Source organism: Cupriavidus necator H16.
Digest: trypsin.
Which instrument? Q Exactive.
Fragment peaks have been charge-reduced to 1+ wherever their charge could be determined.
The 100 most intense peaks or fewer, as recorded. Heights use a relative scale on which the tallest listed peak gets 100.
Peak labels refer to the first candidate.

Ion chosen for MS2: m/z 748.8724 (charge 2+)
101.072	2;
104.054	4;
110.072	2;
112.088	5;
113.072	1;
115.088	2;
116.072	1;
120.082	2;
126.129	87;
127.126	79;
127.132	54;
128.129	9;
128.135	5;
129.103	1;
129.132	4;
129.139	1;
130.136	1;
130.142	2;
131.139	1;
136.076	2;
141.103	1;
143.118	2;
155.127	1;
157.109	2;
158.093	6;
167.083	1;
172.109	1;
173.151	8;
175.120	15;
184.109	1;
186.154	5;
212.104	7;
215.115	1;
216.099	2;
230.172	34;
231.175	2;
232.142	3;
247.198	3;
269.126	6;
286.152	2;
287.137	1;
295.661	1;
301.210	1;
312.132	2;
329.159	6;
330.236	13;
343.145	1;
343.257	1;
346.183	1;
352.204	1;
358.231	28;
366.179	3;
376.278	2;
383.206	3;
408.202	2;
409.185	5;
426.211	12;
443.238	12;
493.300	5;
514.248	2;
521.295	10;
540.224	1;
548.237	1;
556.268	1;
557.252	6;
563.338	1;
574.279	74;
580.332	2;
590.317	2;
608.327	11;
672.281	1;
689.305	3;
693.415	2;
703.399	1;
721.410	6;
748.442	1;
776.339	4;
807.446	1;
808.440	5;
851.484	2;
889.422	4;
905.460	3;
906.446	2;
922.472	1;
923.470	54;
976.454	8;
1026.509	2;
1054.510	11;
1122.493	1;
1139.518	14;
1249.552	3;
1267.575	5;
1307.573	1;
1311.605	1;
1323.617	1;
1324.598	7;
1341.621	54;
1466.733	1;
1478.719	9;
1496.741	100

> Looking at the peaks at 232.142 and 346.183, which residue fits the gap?
It works out to 114.041, which fits asparagine (N) (residue mass 114.043).

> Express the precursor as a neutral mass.
The expression (m/z − 1.00728) × 2 evaluates to 1495.730 Da.

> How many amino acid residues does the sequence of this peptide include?
It has 11 residues.

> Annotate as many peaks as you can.
175.120 y1+ +R, 232.142 y2+ +G, 346.183 y3+ +N, 443.238 y4+ +P, 574.279 y5+ +M, 689.305 y6+ +D, 776.339 y7+ +S, 889.422 y8+ +L, 976.454 y9+ +S, 1139.518 y10+ +Y, 358.231 b1+ +[+229.1629]-Q, 521.295 b2+ +Y, 608.327 b3+ +S, 721.410 b4+ +L, 808.440 b5+ +S, 923.470 b6+ +D, 1054.510 b7+ +M, 157.109 y1-H2O+, 158.093 y1-NH3+, 215.115 y2-NH3+, 329.159 y3-NH3+, 426.211 y4-NH3+, 557.252 y5-NH3+, 672.281 y6-NH3+, 1122.493 y10-NH3+, 590.317 b3-H2O+, 703.399 b4-H2O+, 905.460 b6-H2O+, 906.446 b6-NH3+, 330.236 a1+, 493.300 a2+, 580.332 a3+, 693.415 a4+, 1496.741 precursor+, 184.109 internal PN-CO, 212.104 internal PN, 269.126 internal PNG, 343.145 internal MPN, 101.072 Imm-Q, 104.054 Imm-M, 112.088 Imm-R-NH3, 136.076 Imm-Y, 230.172 tag ion, 126.129 reporter, 127.126 reporter, 127.132 reporter, 128.129 reporter, 128.135 reporter, 129.132 reporter, 129.139 reporter, 130.136 reporter, 130.142 reporter, 131.139 reporter, 231.175 tag ion isotope

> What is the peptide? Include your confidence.
[+229.1629]-QYSLSDMPNGR
Confidence: 99%

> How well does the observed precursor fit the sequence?
The deviation from the calculated m/z of 748.8719 is +0.7 ppm.

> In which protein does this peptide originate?
Flavohemoprotein (hmp, P39662), residues 207 to 217.